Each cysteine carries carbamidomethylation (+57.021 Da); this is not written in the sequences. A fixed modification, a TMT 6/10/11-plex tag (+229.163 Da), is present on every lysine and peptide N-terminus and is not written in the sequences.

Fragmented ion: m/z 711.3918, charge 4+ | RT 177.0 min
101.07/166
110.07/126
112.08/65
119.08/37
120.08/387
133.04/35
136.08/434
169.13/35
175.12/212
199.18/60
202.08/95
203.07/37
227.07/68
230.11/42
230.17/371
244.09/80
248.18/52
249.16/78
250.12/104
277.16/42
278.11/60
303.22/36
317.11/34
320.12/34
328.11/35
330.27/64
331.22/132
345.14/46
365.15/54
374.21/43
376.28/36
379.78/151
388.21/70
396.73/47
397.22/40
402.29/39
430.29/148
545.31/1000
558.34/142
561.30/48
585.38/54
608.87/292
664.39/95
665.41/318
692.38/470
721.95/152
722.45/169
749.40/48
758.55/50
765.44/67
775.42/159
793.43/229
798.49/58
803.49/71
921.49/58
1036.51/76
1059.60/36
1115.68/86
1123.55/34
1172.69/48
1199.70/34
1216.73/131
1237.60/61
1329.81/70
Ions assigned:
175.12 → y1 +R
758.55 → y4 +KLL
379.78 → y4²⁺
1115.68 → y8
558.34 → y8²⁺
1216.73 → y9 +T
608.87 → y9²⁺
1329.81 → y10 +L
665.41 → y10²⁺
721.95 → y11²⁺ +L
803.49 → y12²⁺ +Y
331.22 → b1 +T
430.29 → b2 +V
545.31 → b3 +D
692.38 → b4 +F
793.43 → b5 +T
921.49 → b6 +Q
1036.51 → b7 +D
1123.55 → b8 +S
1237.60 → b9 +N
1199.70 → y9-NH3
775.42 → b5-H2O
303.22 → a1
402.29 → a2
664.39 → a4
765.44 → a5
202.08 → internal SN
203.07 → internal DS
230.11 → internal TQ
244.09 → internal QD
249.16 → internal YL-CO
250.12 → internal NY-CO
277.16 → internal YL
278.11 → internal NY
317.11 → internal DSN
345.14 → internal TQD
365.15 → internal SNY
101.07 → imm Q
120.08 → imm F
136.08 → imm Y
230.17 → whole tag
722.45 → y11²⁺ iso1
Top candidate: TVDFTQDSNYLLTGGQDKLLR
Match confidence: 99%
Modified residues: only the fixed ones; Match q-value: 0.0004; Protein match: Serine-threonine kinase receptor-associated protein (Strap, Q9Z1Z2); Location: 105-125; Taxon: Mus musculus; Measured neutral mass: 2841.538 Da; Order not fixed by the main ion series: G14-D17, K18-L20

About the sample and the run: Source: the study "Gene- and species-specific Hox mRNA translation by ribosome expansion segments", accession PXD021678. The sample derives from Mus musculus. Sample details: strain: C3H/10T1/2; material: cell lysate; extract: 4xS1m aptamer RNA pulldown, RNase A eluate. Protease for the digest: trypsin. Mass spectrometer LTQ Orbitrap Elite, fragmentation HCD.